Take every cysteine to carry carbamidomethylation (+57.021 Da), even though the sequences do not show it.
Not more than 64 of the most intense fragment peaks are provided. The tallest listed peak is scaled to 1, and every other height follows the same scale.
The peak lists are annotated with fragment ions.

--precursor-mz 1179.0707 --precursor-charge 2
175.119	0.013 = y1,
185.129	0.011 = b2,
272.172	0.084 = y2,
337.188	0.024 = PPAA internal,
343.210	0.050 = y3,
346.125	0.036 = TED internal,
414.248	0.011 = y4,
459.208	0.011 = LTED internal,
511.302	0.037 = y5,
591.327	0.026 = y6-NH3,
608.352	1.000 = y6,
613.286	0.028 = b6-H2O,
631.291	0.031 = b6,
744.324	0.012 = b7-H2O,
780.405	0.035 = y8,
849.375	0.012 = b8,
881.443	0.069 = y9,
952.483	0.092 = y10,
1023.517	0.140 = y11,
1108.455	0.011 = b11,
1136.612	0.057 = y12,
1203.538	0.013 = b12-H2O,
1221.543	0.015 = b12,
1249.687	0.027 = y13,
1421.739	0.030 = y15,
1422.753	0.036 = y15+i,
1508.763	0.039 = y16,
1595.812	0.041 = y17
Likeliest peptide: ALTEDTMSSGDLLAATGDPPAAPR
Estimated confidence: firm
PTMs: none
Formula: C98H161N27O38S
Error: +2.2 ppm
Matched intensity: 100%
Cleavages seen: 17 of 23
Neutral mass: 2356.127 Da
Order not fixed by the main ion series: A1-L2, T3-T6, G10-D11, G17-D18

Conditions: The sample was obtained from Homo sapiens. Digestion: trypsin. The method of fragmentation was HCD.